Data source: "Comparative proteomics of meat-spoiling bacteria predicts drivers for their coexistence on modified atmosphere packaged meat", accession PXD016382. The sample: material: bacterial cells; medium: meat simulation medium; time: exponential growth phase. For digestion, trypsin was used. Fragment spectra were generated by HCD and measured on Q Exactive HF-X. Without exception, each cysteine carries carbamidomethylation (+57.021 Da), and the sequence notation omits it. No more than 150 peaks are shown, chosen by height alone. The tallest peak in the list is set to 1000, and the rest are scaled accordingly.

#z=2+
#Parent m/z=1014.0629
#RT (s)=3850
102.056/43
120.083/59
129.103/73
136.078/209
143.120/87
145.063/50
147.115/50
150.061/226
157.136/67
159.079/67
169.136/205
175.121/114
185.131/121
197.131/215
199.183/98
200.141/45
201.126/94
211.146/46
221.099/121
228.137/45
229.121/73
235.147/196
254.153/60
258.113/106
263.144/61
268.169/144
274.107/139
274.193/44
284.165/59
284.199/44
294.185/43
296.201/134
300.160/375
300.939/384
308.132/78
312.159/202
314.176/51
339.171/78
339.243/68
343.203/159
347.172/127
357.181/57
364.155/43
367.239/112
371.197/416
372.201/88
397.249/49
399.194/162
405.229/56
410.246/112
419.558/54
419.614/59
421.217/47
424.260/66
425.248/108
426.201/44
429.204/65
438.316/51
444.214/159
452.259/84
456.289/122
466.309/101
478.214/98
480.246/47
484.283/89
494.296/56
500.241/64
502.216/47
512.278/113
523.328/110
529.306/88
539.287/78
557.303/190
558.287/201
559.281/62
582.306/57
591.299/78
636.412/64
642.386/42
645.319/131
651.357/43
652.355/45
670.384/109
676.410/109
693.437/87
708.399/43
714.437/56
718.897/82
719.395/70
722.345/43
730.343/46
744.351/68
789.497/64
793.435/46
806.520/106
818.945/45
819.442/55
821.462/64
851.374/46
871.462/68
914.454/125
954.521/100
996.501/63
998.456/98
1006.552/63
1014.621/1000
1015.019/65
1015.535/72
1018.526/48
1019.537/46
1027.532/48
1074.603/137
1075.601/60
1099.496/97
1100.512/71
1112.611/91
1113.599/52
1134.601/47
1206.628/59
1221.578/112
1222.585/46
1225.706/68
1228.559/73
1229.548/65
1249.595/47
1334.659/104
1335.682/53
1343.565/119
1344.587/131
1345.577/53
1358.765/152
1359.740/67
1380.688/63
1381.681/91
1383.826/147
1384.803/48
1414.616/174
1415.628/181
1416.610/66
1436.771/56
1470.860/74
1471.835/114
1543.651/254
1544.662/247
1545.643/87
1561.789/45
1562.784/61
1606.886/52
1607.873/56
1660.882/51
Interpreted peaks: 150.061 [y1+ +M]; 221.099 [y2+ +A]; 308.132 [y3+ +S]; 421.217 [y4+ +I]; 1221.578 [y11+]; 1334.659 [y12+ +L]; 1561.789 [y14+ +NL]; 1660.882 [y15+ +V]; 268.169 [b3+ +GLP]; 367.239 [b4+ +V]; 466.309 [b5+ +V]; 693.437 [b7+ +NL]; 806.520 [b8+ +L]; 1606.886 [b15+]; 871.462 [y16-H2O++]; 676.410 [b7-NH3+]; 789.497 [b8-NH3+]; 143.120 [a2+]; 339.243 [a4+]; 438.316 [a5+]; 102.056 [immonium E]; 1222.585 [y11+ isotope]; 1562.784 [y14+ isotope]
Interpretation: GLPVVNLLGIEKDEEISAM, probability 75%
Precursor neutral mass: 2026.111 Da